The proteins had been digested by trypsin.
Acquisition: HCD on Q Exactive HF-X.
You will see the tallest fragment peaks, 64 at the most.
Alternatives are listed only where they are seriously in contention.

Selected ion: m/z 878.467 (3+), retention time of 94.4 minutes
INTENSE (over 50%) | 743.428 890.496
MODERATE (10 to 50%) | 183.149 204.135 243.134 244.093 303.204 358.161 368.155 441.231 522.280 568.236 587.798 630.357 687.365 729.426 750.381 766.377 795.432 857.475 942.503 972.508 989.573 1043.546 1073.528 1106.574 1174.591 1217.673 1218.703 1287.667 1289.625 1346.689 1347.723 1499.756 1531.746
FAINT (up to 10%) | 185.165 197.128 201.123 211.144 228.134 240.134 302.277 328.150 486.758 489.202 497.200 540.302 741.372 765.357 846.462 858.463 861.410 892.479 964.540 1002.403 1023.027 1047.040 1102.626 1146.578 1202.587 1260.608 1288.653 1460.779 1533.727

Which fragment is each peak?
y2 +GK: 204.135
y3 +V: 303.204
y7: 743.428
y8 +F: 890.496
y9 +V: 989.573
y11 +DL: 1217.673
b6: 630.357
b7 +V: 729.426
b8 +Q: 857.475
b9 +D: 972.508
b9²⁺: 486.758
b10 +A: 1043.546
b10²⁺: 522.280
b11 +M: 1174.591
b11²⁺: 587.798
b12 +L: 1287.667
b14 +ED: 1531.746
b14²⁺: 766.377
internal VQ: 228.134
internal LE: 243.134
internal QD: 244.093
internal PTE: 328.150
internal LED: 358.161
internal MLED: 489.202
internal PTEIV: 540.302

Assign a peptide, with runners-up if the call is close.
SRTLTAVQDAMLEDLVFPTEIVGK - 99%

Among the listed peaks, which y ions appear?
y2, y3, y7, y8, y9 and y11.

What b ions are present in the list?
b6, b7, b8, b9, b10, b11, b12 and b14.

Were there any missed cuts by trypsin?
Yes; the enzyme missed 1, after R2.

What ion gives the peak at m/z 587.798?
m/z 587.798 is identified as b11²⁺, representing the first 11 residues (SRTLTAVQDAM), charge 2+.